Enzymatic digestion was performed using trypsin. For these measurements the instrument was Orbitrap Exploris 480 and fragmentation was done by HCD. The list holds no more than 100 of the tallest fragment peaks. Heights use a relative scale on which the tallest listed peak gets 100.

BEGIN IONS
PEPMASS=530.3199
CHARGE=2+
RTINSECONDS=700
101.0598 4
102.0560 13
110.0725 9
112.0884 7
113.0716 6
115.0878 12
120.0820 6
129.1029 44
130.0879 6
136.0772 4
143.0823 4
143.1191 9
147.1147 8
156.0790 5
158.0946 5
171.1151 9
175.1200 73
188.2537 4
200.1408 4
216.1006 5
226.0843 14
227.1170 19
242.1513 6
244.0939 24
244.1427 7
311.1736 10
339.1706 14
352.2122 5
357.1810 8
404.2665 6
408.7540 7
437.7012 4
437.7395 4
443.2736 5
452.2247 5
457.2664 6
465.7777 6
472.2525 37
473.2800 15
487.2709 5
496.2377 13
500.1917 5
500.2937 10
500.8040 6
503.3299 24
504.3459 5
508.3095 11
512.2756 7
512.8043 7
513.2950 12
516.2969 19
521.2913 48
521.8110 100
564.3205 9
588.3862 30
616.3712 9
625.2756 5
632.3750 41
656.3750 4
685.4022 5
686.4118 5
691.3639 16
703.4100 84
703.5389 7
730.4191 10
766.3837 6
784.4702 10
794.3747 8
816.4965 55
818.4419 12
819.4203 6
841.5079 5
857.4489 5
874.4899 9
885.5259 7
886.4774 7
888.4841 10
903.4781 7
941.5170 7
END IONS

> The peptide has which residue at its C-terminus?
Arginine, written R.

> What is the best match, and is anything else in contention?
1) SRLDALKTR (0.99)

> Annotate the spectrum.
112.09  immonium R-NH3
158.09  y1-NH3
175.12  y1
227.12  b2-NH3
244.14  b2
352.21  y6^2
404.27  y3
408.75  y7^2
472.25  b4
521.81  precursor-NH3^2
588.39  y5
656.38  b6
685.40  y6-H2O
703.41  y6
784.47  b7
816.50  y7
885.53  b8

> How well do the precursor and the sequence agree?
The error is +5.3 ppm relative to the theoretical m/z of 530.3171.